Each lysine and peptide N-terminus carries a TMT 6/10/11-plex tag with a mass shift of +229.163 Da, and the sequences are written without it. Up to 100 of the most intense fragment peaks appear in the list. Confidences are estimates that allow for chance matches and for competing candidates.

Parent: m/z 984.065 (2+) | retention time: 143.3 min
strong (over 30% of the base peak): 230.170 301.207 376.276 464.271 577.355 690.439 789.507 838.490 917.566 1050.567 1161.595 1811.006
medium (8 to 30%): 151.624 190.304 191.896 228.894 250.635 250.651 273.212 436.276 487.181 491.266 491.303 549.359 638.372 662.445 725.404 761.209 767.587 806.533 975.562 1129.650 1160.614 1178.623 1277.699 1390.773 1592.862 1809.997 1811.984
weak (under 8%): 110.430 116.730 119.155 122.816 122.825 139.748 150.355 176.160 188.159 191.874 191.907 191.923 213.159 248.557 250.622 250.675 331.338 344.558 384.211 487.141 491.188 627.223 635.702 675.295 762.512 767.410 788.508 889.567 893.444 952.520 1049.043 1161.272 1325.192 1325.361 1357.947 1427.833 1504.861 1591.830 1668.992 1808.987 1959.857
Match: AYLLVQPDLSFDK
Probability: 0.99
Calculated monoisotopic mass: 1966.1181 Da
Explained intensity: 70%
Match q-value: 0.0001
Protein match: Phosphoenolpyruvate-protein phosphotransferase (ptsP, A0AAP8LWJ1)
Protein positions: 19-31
Measured neutral mass: 1966.115 Da
Fragment assignments: 1050.567 y7, 577.355 b3, 690.439 b4, 789.507 b5, 376.276 y1, 917.566 b6, 230.170 intact tag, 464.271 b2, 838.490 y5, 301.207 b1, 1161.595 y8-17, 1277.699 y9, 1178.623 y8, 725.404 y4, 638.372 y3, 1390.773 y10, 491.303 y2, 273.212 a1, 549.359 a3, 436.276 a2, 1129.650 b8, 662.445 a4, 975.562 precursor-17^2, 1160.614 y8-18, 675.295 internal-PDLSFD, 889.567 a6, 213.159 internal-LV

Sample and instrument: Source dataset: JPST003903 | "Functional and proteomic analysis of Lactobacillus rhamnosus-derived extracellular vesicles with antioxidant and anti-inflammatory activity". Sample source (organism): Lacticaseibacillus rhamnosus. Conditions of this sample: strain: BS-Pro-8 (KCTC 15876BP); material: bacterial vesicles (extracellular vesicles and cell-derived vesicles, pooled); method: TMT 6-plex, nano-LC C18, Orbitrap Exploris 480; tmt channels: extracellular vesicles and cell-derived vesicles. The peptides come from proteins digested with trypsin. Fragmented using HCD.